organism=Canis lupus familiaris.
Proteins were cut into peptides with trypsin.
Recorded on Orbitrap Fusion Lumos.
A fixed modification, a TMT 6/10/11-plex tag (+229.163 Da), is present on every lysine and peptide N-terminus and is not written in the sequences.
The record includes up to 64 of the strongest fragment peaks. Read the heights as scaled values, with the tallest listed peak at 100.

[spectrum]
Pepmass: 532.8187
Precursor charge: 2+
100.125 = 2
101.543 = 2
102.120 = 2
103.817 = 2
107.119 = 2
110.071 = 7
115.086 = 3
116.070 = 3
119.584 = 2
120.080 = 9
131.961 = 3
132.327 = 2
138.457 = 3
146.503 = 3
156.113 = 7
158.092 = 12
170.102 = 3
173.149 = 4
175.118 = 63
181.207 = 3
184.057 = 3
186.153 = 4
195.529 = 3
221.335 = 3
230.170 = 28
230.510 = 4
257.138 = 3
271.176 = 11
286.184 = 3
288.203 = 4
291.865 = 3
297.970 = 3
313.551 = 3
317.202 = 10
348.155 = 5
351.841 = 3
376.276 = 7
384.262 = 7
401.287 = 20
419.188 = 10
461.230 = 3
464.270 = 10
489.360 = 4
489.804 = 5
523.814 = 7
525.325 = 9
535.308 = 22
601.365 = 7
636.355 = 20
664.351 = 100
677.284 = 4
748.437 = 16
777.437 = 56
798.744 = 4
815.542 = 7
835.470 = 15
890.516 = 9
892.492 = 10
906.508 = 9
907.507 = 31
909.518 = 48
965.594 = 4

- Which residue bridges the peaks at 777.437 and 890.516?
  Spacing 113.079 -> leucine or isoleucine (L/I), residue mass 113.084.

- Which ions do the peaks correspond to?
  175.118	y1+ +R
288.203	y2+ +L
401.287	y3+ +L
601.365	y5+ +AE
748.437	y6+ +F
317.202	b1+ +S
464.270	b2+ +F
535.308	b3+ +A
664.351	b4+ +E
777.437	b5+ +L
890.516	b6+ +L
158.092	y1-NH3+
271.176	y2-NH3+
384.262	y3-NH3+
636.355	a4+
523.814	precursor-H2O++
348.155	int. FAE
120.080	immonium F
230.170	cleaved tag

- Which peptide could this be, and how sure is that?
  SFAELLR
Match probability: 99%

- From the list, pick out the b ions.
  b1, b2, b3, b4, b5 and b6.

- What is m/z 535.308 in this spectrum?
  m/z 535.308 is assigned as b3+, that is, the first 3 residues (SFA), charge 1+.

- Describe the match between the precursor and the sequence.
  The calculated m/z equals 532.8187; accordingly, the error equals 0.0 ppm.

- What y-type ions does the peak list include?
  y1, y2, y3, y5 and y6.